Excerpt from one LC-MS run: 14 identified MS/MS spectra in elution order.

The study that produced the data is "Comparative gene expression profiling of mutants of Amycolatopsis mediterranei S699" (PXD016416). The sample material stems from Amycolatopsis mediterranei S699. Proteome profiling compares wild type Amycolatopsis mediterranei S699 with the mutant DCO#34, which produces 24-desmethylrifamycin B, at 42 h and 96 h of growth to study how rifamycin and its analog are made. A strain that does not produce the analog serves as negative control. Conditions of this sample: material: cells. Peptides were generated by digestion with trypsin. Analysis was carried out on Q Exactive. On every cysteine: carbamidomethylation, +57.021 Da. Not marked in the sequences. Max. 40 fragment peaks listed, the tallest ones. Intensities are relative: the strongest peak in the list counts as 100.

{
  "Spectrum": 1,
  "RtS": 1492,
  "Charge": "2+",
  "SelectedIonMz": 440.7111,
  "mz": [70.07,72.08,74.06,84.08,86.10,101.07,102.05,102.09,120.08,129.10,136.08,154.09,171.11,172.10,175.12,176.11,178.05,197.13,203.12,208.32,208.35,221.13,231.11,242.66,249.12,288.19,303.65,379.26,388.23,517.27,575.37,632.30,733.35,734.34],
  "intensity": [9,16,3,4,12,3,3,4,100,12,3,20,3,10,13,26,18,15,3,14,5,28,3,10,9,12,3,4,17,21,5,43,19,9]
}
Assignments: 72.08 is immonium V | 74.06 is immonium T | 102.05 is immonium E | 120.08 is immonium F | 175.12 is y(1) | 221.13 is a(2) | 231.11 is b(2)-H2O | 249.12 is b(2) | 388.23 is y(4) | 517.27 is y(5) | 632.30 is y(6) | 733.35 is y(7)
Peptide: FTDEGGVR - 0.99

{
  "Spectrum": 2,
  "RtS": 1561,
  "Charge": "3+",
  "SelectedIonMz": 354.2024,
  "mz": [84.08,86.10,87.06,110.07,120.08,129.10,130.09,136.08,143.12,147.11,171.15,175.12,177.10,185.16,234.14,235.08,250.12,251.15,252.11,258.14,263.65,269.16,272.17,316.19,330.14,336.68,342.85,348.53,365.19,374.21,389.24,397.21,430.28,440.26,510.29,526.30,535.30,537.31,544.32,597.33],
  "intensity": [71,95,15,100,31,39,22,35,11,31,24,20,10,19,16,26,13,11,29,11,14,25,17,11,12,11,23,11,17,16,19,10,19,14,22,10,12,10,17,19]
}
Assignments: 84.08 is immonium K-NH3 | 86.10 is immonium L/I | 87.06 is a(1) | 110.07 is immonium H | 129.10 is y(1)-H2O | 130.09 is y(1)-NH3 | 147.11 is y(1) | 235.08 is b(2)-NH3 | 251.15 is HL internal | 252.11 is b(2) | 258.14 is y(2)-H2O | 263.65 is y(4)^2+ | 316.19 is y(8)^3+ | 336.68 is b(6)^2+ | 348.53 is parent-NH3^3+ | 365.19 is b(3) | 389.24 is y(3) | 526.30 is y(4) | 535.30 is b(5) | 597.33 is y(5)
Peptide: NHLVAHLEK - 0.99

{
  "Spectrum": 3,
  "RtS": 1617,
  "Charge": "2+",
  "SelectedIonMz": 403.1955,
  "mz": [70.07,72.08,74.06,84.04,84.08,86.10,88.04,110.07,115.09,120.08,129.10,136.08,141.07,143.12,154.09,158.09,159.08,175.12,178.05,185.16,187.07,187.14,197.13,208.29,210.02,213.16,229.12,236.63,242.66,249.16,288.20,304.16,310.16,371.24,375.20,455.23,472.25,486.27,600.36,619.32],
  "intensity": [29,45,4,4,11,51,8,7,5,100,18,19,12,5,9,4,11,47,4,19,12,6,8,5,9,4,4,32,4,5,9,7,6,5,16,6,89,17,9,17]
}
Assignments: 70.07 is immonium P | 84.04 is immonium E-H2O | 88.04 is immonium D | 120.08 is immonium F | 158.09 is y(1)-NH3 | 159.08 is a(2) | 175.12 is y(1) | 187.07 is b(2) | 236.63 is y(4)^2+ | 304.16 is y(2) | 310.16 is y(5)^2+ | 375.20 is y(3) | 455.23 is y(4)-NH3 | 472.25 is y(4) | 619.32 is y(5)
Peptide: ADFPAER - 0.99

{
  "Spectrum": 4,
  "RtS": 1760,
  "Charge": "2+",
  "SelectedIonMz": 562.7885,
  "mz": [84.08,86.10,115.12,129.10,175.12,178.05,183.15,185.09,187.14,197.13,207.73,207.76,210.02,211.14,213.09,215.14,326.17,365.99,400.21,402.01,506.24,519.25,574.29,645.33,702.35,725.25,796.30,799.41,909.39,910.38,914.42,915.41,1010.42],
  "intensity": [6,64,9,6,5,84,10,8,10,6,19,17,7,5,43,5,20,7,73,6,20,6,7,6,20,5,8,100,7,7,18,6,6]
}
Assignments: 86.10 is immonium L/I | 175.12 is y(1) | 183.15 is a(2) | 185.09 is PD-CO internal | 211.14 is b(2) | 213.09 is PD internal | 326.17 is b(3) | 400.21 is y(8)^2+ | 506.24 is y(10)^2+ | 574.29 is y(5) | 645.33 is y(6) | 702.35 is y(7) | 799.41 is y(8) | 914.42 is y(9)
Peptide: LPDPGAEAQAR - 0.99

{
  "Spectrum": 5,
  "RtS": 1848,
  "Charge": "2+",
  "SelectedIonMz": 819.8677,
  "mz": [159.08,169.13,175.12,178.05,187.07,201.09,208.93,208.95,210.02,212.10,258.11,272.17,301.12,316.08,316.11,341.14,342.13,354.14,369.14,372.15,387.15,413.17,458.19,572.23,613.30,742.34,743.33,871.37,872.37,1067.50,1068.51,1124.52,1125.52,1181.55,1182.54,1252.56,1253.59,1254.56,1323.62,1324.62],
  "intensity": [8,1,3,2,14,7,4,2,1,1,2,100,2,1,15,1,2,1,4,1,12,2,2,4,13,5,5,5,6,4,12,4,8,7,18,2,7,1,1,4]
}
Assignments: 159.08 is a(2) | 175.12 is y(1) | 187.07 is b(2) | 201.09 is AE internal | 212.10 is GGP internal | 272.17 is y(2) | 316.11 is b(3) | 342.13 is PED internal | 369.14 is b(4)-H2O | 387.15 is b(4) | 458.19 is b(5) | 572.23 is b(7) | 613.30 is y(5) | 742.34 is y(6) | 871.37 is y(7) | 1067.50 is y(9) | 1124.52 is y(10) | 1181.55 is y(11) | 1323.62 is y(13)
Peptide: DAEAAGGPVEEPEDPR - 0.99

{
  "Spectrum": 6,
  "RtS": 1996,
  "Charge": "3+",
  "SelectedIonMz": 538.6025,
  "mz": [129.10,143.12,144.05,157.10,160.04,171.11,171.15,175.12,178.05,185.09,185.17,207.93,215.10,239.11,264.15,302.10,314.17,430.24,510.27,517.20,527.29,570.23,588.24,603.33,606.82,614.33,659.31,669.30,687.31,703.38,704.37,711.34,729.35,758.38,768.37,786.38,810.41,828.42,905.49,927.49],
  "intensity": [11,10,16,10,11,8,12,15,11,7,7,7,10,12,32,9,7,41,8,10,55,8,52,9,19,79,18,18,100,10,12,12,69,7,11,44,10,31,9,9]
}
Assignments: 143.12 is AV-CO internal | 157.10 is SP-CO internal | 171.11 is AV internal | 175.12 is y(1) | 185.09 is SP internal | 215.10 is VD internal | 239.11 is b(2) | 264.15 is y(5)^2+ | 314.17 is VVD internal | 430.24 is y(4) | 510.27 is y(5)-NH3 | 517.20 is b(4) | 527.29 is y(5) | 570.23 is b(5)-H2O | 588.24 is b(5) | 606.82 is y(12)^2+ | 614.33 is y(6) | 659.31 is a(6) | 669.30 is b(6)-H2O | 687.31 is b(6) | 711.34 is y(7)-H2O | 729.35 is y(7) | 758.38 is a(7) | 768.37 is b(7)-H2O | 786.38 is b(7) | 810.41 is y(8)-H2O | 828.42 is y(8) | 927.49 is y(9)
Peptide: HTYDAVVVDSPPTGR - 0.99

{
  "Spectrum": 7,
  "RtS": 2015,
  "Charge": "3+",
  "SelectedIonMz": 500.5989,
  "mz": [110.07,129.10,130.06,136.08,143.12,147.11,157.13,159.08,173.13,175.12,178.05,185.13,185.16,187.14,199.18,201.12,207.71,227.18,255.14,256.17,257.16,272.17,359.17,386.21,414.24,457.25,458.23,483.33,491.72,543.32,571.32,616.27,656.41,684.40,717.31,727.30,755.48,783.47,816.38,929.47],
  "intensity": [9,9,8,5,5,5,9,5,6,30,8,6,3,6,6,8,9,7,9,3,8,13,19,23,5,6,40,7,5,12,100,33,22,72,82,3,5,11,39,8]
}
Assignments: 173.13 is VT-CO internal | 175.12 is y(1) | 199.18 is LI-CO internal | 201.12 is VT internal | 227.18 is LI internal | 255.14 is y(2)-NH3 | 272.17 is y(2) | 359.17 is b(3) | 386.21 is y(3) | 458.23 is b(4) | 543.32 is a(5) | 571.32 is b(5) | 616.27 is y(5) | 656.41 is a(6) | 684.40 is b(6) | 717.31 is y(6) | 755.48 is a(7) | 783.47 is b(7) | 816.38 is y(7) | 929.47 is y(8)
Peptide: RSDVLIVTDDNPR - 0.99

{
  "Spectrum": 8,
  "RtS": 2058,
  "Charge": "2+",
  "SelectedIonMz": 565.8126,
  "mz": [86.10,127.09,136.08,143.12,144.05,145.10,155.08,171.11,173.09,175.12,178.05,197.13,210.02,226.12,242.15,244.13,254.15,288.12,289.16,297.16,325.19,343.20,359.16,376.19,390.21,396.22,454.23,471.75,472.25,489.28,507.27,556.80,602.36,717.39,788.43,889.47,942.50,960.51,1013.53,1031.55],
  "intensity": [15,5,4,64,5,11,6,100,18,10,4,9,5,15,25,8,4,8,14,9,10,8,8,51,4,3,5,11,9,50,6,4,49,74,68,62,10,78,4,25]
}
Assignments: 86.10 is immonium L/I | 143.12 is a(2) | 145.10 is AT-CO internal | 155.08 is AT-H2O internal | 171.11 is b(2) | 173.09 is AT internal | 175.12 is y(1) | 226.12 is AAT-H2O internal | 242.15 is b(3) | 244.13 is AAT internal | 288.12 is TAD internal | 289.16 is y(3) | 325.19 is b(4)-H2O | 343.20 is b(4) | 376.19 is y(4) | 396.22 is b(5)-H2O | 471.75 is y(10)-H2O^2+ | 472.25 is y(5)-NH3 | 489.28 is y(5) | 507.27 is y(11)-H2O^2+ | 556.80 is parent-H2O^2+ | 602.36 is y(6) | 717.39 is y(7) | 788.43 is y(8) | 889.47 is y(9) | 942.50 is y(10)-H2O | 960.51 is y(10) | 1013.53 is y(11)-H2O | 1031.55 is y(11)
Peptide: VAATADLISGGR - 0.99

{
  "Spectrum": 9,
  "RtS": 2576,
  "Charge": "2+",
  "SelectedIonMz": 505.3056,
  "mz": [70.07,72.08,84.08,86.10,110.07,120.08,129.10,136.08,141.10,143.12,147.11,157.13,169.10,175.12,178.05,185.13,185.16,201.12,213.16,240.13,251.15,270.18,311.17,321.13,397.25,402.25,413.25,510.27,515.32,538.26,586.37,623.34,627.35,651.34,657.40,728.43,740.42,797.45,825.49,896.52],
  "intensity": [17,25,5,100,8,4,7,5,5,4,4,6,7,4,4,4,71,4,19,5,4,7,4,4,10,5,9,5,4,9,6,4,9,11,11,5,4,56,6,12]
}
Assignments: 72.08 is immonium V | 84.08 is immonium K-NH3 | 86.10 is immonium L/I | 110.07 is immonium H | 129.10 is y(1)-H2O | 147.11 is y(1) | 185.16 is a(2) | 213.16 is b(2) | 251.15 is HL internal | 270.18 is b(3) | 397.25 is y(3) | 627.35 is y(5) | 740.42 is y(6) | 797.45 is y(7) | 896.52 is y(8)
Peptide: IVGLTEHLK - 0.99

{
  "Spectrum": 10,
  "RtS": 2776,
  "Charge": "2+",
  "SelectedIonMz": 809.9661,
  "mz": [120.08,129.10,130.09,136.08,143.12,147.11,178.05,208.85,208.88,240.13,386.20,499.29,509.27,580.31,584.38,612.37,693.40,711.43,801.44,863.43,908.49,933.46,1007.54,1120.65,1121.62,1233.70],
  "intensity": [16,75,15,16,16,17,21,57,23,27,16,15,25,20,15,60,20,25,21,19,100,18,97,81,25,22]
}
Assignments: 120.08 is immonium F | 129.10 is y(1)-H2O | 130.09 is y(1)-NH3 | 147.11 is y(1) | 240.13 is b(2)-H2O | 386.20 is b(3) | 499.29 is b(4) | 509.27 is y(4) | 580.31 is y(5) | 584.38 is a(5) | 612.37 is b(5) | 693.40 is y(6) | 711.43 is b(6) | 801.44 is parent-NH3^2+ | 908.49 is y(8) | 1007.54 is y(9) | 1120.65 is y(10) | 1233.70 is y(11)
Peptide: KEQLLVSQLANTFK - 0.99

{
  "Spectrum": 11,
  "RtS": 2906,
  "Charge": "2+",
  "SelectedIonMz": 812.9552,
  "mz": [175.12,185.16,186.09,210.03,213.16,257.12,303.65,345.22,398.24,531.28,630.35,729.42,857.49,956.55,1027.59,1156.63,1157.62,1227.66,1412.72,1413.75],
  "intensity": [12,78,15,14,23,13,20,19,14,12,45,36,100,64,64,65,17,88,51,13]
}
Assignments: 175.12 is y(1) | 185.16 is a(2) | 186.09 is GQ internal | 213.16 is b(2) | 257.12 is GQA internal | 345.22 is y(3) | 398.24 is b(4) | 531.28 is y(5) | 630.35 is y(6) | 729.42 is y(7) | 857.49 is y(8) | 956.55 is y(9) | 1027.59 is y(10) | 1156.63 is y(11) | 1227.66 is y(12) | 1412.72 is y(14)
Peptide: VIGQAEAVQVVADAVR - 0.99

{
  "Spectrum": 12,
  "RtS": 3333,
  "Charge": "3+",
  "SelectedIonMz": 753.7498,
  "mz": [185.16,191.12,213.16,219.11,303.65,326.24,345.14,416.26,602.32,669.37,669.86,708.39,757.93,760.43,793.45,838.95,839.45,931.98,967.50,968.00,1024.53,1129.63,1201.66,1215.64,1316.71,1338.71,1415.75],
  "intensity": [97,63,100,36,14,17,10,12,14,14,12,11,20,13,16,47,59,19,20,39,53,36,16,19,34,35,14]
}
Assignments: 185.16 is a(2) | 213.16 is b(2) | 326.24 is b(3) | 416.26 is y(4) | 602.32 is y(6) | 669.37 is y(13)^2+ | 838.95 is y(16)^2+ | 839.45 is y(16)^2+ 13C | 931.98 is y(18)^2+ | 967.50 is y(19)^2+ | 968.00 is y(19)^2+ 13C | 1129.63 is y(11)
Peptide: VLLAGEPELHATAEIIADAVAR - 0.90

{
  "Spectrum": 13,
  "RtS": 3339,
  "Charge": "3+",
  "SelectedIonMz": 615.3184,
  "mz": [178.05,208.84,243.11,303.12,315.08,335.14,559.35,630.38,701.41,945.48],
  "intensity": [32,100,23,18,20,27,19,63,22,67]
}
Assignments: 243.11 is b(3) | 559.35 is y(5) | 630.38 is y(6) | 701.41 is y(7) | 945.48 is y(9)
Peptide: AGNFPADIIDEAADVVVK - 0.90

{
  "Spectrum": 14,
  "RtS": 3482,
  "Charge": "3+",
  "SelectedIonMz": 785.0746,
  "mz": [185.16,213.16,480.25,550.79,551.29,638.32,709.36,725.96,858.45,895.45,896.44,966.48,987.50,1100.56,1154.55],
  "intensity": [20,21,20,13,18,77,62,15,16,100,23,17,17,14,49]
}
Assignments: 185.16 is a(2) | 213.16 is b(2) | 480.25 is y(4) | 551.29 is y(5) | 638.32 is y(6) | 709.36 is y(7) | 858.45 is b(9) | 966.48 is y(9) | 987.50 is b(10) | 1154.55 is y(11)
Peptide: VLESGLSTAELVSTAWASAASFR - 0.90